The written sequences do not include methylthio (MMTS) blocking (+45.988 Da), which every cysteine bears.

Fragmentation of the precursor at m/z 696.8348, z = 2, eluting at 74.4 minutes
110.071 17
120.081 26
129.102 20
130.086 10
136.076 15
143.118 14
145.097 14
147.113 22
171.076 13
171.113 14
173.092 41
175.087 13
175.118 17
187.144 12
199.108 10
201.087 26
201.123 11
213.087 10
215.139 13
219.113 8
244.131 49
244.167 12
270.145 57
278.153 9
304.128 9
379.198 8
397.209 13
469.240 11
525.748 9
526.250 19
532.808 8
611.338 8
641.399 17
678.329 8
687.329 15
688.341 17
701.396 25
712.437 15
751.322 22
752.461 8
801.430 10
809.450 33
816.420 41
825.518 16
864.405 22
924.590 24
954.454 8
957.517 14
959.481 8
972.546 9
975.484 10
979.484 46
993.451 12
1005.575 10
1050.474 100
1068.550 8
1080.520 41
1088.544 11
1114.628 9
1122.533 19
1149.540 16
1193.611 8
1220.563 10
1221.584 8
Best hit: TAAVGEICQEGLR
Assignment confidence: 0.99
Share of listed intensity explained: 26%
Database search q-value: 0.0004
Protein match: tRNA (guanine(26)-N(2))-dimethyltransferase (Trmt1, A0A140UHW6)
Protein positions: 142-154
Taxon: Rattus norvegicus
Order taken from the database: T1-A2, C8-L12
Annotated peaks:
y1 175.12
y6 751.32
y7 864.41
y8 993.45
y9 1050.47
y10 1149.54
y11 1220.56
b2 173.09
b3 244.13
a2 145.10

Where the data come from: Taxon: Rattus norvegicus. Sample conditions: strain: BXH6 recombinant inbred; material: liver; genotype: wild type. The sample was digested using trypsin. These are HCD spectra acquired on Orbitrap Exploris 480.